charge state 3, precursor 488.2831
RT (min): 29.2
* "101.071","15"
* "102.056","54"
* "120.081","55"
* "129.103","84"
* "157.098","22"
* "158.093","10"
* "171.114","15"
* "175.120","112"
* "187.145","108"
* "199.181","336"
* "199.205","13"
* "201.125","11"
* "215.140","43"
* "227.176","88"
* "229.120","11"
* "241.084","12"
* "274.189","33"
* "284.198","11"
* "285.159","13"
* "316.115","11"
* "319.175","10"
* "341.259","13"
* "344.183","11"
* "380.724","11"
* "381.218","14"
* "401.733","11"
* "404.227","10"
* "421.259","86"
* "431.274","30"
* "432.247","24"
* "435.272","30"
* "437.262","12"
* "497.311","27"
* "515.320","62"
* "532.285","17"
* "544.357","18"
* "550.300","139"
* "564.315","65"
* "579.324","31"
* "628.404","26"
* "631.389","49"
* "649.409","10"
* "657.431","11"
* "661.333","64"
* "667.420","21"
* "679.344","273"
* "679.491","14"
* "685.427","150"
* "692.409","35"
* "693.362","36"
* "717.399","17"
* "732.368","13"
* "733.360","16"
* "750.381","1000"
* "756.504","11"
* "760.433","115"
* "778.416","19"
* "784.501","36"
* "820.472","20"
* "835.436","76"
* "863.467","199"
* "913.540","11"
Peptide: KLVSSLGVEEFVR
ID confidence: 99%
Could also be: none in contention
Modifications: none
Chemical formula: C66H111N17O20
Monoisotopic mass: 1461.8191 Da
Share of listed intensity explained: 34%
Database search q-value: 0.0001
Measured neutral mass: 1461.827 Da
Explained peaks: imm(E) (102.06) | imm(F) (120.08) | y1-17 (158.09) | y1 (175.12) | y2 (274.19) | b3 (341.26) | y3-17 (404.23) | y3 (421.26) | b5-18 (497.31) | b5 (515.32) | y4-18 (532.29) | y4 (550.30) | b6 (628.40) | a7 (657.43) | y5-18 (661.33) | b7-18 (667.42) | y5 (679.34) | b7 (685.43) | a8 (756.50) | y6 (778.42) | b8 (784.50) | y7 (835.44) | b9 (913.54)

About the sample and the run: The specimen is from Desulfofundulus sp. TPOSR. Conditions of this sample: strain: TPOSR (DSM 110707); genome: GCF_011393055.1; material: cells; treatment: lactate (20 mM) as electron donor; time: mid-exponential phase. enzyme=trypsin. Run on Orbitrap Exploris 480, fragmented with HCD.